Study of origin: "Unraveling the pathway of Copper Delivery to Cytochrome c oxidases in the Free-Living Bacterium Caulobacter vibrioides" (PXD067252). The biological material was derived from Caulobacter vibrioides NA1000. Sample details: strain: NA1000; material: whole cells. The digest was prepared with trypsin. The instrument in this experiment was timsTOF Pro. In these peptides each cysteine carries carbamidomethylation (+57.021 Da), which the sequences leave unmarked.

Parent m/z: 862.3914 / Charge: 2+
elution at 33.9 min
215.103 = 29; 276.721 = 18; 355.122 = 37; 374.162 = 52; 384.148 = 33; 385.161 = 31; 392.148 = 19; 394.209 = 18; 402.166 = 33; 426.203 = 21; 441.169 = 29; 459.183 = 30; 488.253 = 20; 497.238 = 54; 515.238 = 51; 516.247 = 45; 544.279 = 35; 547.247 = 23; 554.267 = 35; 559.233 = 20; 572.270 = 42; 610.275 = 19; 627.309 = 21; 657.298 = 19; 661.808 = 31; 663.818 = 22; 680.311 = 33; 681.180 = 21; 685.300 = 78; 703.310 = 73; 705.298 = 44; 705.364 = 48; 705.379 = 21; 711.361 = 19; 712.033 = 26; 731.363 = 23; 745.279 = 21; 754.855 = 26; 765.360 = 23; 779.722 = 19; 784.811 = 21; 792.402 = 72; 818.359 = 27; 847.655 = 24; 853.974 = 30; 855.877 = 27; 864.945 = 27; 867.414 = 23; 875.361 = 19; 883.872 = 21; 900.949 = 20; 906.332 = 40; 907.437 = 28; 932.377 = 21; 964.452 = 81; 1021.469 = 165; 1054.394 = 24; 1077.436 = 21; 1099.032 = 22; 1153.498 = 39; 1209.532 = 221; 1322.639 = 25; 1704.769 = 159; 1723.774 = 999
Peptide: SEGGALGMGGN[Deamidated]SGGLMTAR
How sure: good, 90%
Formula: C67H114N22O27S2
Monoisotopic mass: 1722.7665 Da
Error: +1.0 ppm
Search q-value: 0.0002
From protein: Protein-export membrane protein SecG (CCNA_01790, A0A0H3C945)
Taxon: Caulobacter vibrioides
Peak labels:
215.103 = 29 <?>; 276.721 = 18 <?>; 355.122 = 37 <?>; 374.162 = 52 <?>; 384.148 = 33 <b5-H2O>; 385.161 = 31 <?>; 392.148 = 19 <?>; 394.209 = 18 <?>; 402.166 = 33 <b5>; 426.203 = 21 <?>; 441.169 = 29 <?>; 459.183 = 30 <?>; 488.253 = 20 <?>; 497.238 = 54 <b6-H2O>; 515.238 = 51 <b6>; 516.247 = 45 <?>; 544.279 = 35 <?>; 547.247 = 23 <?>; 554.267 = 35 <b7-H2O>; 559.233 = 20 <?>; 572.270 = 42 <b7>; 610.275 = 19 <?>; 627.309 = 21 <?>; 657.298 = 19 <?>; 661.808 = 31 <y14^2+>; 663.818 = 22 <?>; 680.311 = 33 <?>; 681.180 = 21 <?>; 685.300 = 78 <b8-H2O>; 703.310 = 73 <b8>; 705.298 = 44 <?>; 705.364 = 48 <?>; 705.379 = 21 <y7>; 711.361 = 19 <?>; 712.033 = 26 <?>; 731.363 = 23 <?>; 745.279 = 21 <?>; 754.855 = 26 <?>; 765.360 = 23 <?>; 779.722 = 19 <?>; 784.811 = 21 <?>; 792.402 = 72 <y8>; 818.359 = 27 <?>; 847.655 = 24 <?>; 853.974 = 30 <?>; 855.877 = 27 <?>; 864.945 = 27 <?>; 867.414 = 23 <?>; 875.361 = 19 <?>; 883.872 = 21 <?>; 900.949 = 20 <?>; 906.332 = 40 <?>; 907.437 = 28 <y9>; 932.377 = 21 <b11>; 964.452 = 81 <y10>; 1021.469 = 165 <y11>; 1054.394 = 24 <?>; 1077.436 = 21 <?>; 1099.032 = 22 <?>; 1153.498 = 39 <?>; 1209.532 = 221 <y13>; 1322.639 = 25 <y14>; 1704.769 = 159 <?>; 1723.774 = 999 <precursor>